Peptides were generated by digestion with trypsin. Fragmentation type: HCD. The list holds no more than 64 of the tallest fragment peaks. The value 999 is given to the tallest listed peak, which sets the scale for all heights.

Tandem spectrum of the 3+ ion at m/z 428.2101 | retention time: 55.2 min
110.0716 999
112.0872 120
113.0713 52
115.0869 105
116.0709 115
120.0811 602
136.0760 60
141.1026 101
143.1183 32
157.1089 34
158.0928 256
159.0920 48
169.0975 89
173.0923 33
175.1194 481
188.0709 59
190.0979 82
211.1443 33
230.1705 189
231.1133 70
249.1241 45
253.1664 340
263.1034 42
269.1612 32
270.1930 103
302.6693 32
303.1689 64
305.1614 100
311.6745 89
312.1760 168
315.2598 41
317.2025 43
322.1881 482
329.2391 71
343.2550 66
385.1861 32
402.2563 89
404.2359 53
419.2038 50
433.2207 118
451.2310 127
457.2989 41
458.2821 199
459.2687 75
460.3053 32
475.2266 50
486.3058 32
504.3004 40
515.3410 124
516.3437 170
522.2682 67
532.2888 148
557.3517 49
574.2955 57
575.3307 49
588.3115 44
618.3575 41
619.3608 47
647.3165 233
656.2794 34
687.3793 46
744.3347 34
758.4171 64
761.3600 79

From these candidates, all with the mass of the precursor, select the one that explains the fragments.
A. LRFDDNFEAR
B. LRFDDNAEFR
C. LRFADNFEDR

B, peptide LRFDDNAEFR. Matching the b and y ions to the spectrum gives 6 for A, 8 for B and 2 for C.

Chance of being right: 0.99
Peak identities:
imm. R-NH3: 112.09
imm. F: 120.08
y1-H2O: 157.11
y1-NH3: 158.09
y1: 175.12
b2-NH3: 253.17
internal FD: 263.10
b2: 270.19
y2-NH3: 305.16
y2: 322.19
internal RFD: 419.20
y3-H2O: 433.22
y3: 451.23
y4: 522.27
b4: 532.29
b5: 647.32
b6-NH3: 744.33
b6: 761.36